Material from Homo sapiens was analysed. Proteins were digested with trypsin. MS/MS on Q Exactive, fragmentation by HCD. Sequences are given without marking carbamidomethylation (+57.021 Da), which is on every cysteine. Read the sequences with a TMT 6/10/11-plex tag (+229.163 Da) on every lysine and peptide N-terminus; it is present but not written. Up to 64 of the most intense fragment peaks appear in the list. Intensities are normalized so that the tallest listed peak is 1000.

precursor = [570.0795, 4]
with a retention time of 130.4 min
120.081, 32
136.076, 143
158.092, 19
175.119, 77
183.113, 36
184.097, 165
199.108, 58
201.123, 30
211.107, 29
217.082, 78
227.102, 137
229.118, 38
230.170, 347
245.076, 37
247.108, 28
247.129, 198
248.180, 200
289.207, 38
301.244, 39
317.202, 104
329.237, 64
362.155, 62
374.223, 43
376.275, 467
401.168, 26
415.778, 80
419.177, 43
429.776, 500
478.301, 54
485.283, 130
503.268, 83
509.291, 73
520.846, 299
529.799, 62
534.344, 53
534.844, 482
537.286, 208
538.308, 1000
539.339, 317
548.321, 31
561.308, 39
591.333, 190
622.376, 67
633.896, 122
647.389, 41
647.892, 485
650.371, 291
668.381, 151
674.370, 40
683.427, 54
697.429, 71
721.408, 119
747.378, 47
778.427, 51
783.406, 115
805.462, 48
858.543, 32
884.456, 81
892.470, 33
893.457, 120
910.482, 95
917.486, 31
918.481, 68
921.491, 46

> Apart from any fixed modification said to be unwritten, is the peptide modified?
No modification to report.

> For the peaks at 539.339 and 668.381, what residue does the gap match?
Measured gap 129.042 versus residue mass 129.043: a match to glutamate (E).

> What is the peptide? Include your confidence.
SPSKPLPEVTDEYK
Estimated confidence: 99%

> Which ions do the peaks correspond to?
{"b_4++": 429.78, "b_8++": 647.89, "b_6++": 534.84, "y_1": 376.28, "whole tag": 230.17, "y_2": 539.34, "y_3-H2O": 650.37, "y_3": 668.38, "imm. Y": 136.08, "int PE": 227.10, "y_4": 783.41, "b_1": 317.20, "y_5": 884.46, "int TD": 217.08, "b_9++": 697.43, "int PE-CO": 199.11, "b_5++": 478.30, "b_11++": 805.46, "int EV": 229.12, "a_1": 289.21, "int DE": 245.08, "int VT-H2O": 183.11, "b_4": 858.54, "int VT": 201.12, "int EV-H2O": 211.11}

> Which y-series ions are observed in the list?
y1, y2, y3, y4 and y5.

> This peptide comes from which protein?
Lupus La protein (SSB, P05455), residues 92 to 105.

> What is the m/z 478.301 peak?
Peak m/z 478.301 -> b_5++: the first 5 residues (SPSKP), charge 2+.

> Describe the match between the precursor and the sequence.
The calculated value is m/z 570.0791, and the resulting error is +0.7 ppm.